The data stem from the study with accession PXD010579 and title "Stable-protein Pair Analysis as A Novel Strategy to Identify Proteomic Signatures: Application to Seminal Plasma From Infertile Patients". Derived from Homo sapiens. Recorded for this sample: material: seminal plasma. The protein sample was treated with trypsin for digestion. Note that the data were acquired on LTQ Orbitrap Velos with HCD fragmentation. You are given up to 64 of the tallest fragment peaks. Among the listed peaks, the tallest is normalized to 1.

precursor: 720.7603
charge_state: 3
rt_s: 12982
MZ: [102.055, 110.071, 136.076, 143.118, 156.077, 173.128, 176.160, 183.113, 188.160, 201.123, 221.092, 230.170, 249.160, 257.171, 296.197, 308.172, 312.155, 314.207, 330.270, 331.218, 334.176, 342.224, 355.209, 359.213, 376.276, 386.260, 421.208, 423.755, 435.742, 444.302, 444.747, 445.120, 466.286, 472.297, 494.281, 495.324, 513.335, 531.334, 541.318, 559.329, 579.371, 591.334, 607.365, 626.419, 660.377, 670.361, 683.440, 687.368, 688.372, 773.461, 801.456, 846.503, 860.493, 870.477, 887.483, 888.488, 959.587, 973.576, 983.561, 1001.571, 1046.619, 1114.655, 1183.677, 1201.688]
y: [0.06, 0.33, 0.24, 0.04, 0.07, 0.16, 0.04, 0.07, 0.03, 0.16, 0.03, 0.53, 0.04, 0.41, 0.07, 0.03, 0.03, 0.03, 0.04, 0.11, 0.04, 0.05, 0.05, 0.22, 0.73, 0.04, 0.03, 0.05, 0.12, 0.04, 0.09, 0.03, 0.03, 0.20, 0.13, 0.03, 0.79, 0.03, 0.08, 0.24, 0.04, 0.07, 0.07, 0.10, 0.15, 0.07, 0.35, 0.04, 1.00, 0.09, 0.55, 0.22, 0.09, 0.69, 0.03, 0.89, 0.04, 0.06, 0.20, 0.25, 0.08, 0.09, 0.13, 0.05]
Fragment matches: [(102.055, "immonium E"), (110.071, "immonium H"), (136.076, "immonium Y"), (173.128, "int(LS-CO)"), (183.113, "int(LS-H2O)"), (201.123, "int(LS)"), (221.092, "int(YG)"), (230.170, "intact tag"), (257.171, "y2++"), (296.197, "int(LSL-H2O)"), (308.172, "int(GIH)"), (314.207, "int(LSL)"), (331.218, "a1"), (334.176, "int(LYG)"), (342.224, "y4++"), (359.213, "b1"), (376.276, "y1"), (421.208, "int(SLYG)"), (423.755, "y5++"), (444.302, "a2"), (472.297, "b2"), (495.324, "y2-H2O"), (513.335, "y2"), (531.334, "a3"), (541.318, "b3-H2O"), (559.329, "b3"), (626.419, "y3"), (660.377, "a4"), (670.361, "b4-H2O"), (683.440, "y4"), (688.372, "b4"), (773.461, "a5"), (801.456, "b5"), (846.503, "y5"), (860.493, "a6"), (870.477, "b6-H2O"), (888.488, "b6"), (959.587, "y6"), (973.576, "a7"), (983.561, "b7-H2O"), (1001.571, "b7"), (1046.619, "y7"), (1114.655, "b8"), (1183.677, "b9-H2O"), (1201.688, "b9")]
Peptide: [TMT6plex]-ELSELSLLSLYGIHK[TMT6plex] [0.99]
Modified residues: a TMT 6/10/11-plex tag on the N-terminus and a TMT 6/10/11-plex tag on K15
Formula: C94[13C]8H168N20[15N]2O28
Calculated mass: 2159.2608 Da
Error: -0.8 ppm
Backbone bonds with an ion: 14 of 14
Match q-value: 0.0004
Protein: Prostatic acid phosphatase (ACP3, P15309)
Protein's organism: Homo sapiens
Neutral mass: 2159.259 Da
Order taken from the database: none